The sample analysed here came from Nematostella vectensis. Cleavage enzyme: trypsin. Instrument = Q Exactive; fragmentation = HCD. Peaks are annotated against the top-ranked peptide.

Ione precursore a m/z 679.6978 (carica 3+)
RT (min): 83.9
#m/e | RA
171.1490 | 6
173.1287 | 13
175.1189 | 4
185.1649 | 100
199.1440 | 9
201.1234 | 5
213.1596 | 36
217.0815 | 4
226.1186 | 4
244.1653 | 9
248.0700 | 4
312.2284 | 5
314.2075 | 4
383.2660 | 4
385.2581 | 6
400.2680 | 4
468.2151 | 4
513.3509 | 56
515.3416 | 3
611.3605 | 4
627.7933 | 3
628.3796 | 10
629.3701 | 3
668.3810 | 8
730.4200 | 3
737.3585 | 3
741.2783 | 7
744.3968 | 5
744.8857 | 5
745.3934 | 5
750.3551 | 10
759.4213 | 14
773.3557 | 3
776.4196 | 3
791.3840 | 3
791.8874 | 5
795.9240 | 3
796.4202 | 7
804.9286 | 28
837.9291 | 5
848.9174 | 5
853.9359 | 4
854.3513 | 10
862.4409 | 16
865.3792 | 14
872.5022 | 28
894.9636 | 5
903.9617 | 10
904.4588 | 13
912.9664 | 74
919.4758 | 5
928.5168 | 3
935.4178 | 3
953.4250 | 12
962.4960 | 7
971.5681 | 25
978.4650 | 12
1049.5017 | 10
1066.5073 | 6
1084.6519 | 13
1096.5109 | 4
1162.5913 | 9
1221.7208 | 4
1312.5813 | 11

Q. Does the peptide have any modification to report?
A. Nope.

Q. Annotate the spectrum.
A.
- y2, 244.1653
- y3, 400.2680
- y4, 513.3509
- y5, 628.3796
- y6, 759.4213
- y7, 872.5022
- y8, 971.5681
- y9, 1084.6519
- y10, 1221.7208
- y10^2, 611.3605
- y11^2, 668.3810
- y13^2, 776.4196
- y14^2, 804.9286
- y15^2, 862.4409
- y16^2, 912.9664
- y17^2, 962.4960
- b2, 213.1596
- b3, 314.2075
- b9, 953.4250
- b10, 1066.5073
- y14-H2O^2, 795.9240
- y14-NH3^2, 796.4202
- y15-NH3^2, 853.9359
- y16-H2O^2, 903.9617
- y16-NH3^2, 904.4588
- b9-H2O, 935.4178
- b9-H2O^2, 468.2151
- a2, 185.1649
- int. VT-CO, 173.1287
- int. VT, 201.1234
- int. TD, 217.0815

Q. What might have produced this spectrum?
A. LVTDGTDNHLVLMDLRPK - 99%

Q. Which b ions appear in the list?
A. b2, b3, b9 and b10.